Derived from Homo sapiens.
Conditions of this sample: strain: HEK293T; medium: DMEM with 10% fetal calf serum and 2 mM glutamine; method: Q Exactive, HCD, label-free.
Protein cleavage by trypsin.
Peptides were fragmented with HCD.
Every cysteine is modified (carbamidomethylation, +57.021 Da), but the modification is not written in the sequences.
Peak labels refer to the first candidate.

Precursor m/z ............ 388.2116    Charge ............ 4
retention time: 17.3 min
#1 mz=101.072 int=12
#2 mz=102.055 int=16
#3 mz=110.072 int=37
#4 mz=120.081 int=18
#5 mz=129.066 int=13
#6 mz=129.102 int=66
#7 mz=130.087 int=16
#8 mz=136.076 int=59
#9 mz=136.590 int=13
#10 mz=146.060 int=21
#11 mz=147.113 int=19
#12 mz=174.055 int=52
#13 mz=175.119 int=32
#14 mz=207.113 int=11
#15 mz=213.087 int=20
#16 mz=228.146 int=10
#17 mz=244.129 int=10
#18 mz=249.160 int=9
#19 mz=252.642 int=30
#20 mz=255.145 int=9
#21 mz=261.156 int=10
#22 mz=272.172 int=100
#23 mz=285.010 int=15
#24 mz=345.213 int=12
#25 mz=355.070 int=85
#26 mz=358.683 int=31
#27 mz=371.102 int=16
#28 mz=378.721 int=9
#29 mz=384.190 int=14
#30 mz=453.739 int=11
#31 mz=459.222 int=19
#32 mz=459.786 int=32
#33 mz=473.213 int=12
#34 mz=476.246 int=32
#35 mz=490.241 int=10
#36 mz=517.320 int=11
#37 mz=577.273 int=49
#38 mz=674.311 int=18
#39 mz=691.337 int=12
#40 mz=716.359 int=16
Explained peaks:
129.10  b2++
136.08  Imm-Y
358.68  y6++
252.64  y4++
147.11  y1+
130.09  y1-NH3+
716.36  y6+
102.06  Imm-E
261.16  y2+
244.13  y2-NH3+
Leading candidate: KKTEAYLPDDKNK
Confidence: strong
Calculated monoisotopic mass: 1548.8148 Da; Error: +1.6 ppm; Cleavages seen: 5 of 12; Protein: Protein transport protein Sec16A (SEC16A, O15027); Location: 2117-2129; Organism: Homo sapiens; Measured neutral mass: 1548.817 Da; Order not fixed by the main ion series: T3-L7, P8-D9, D10-K11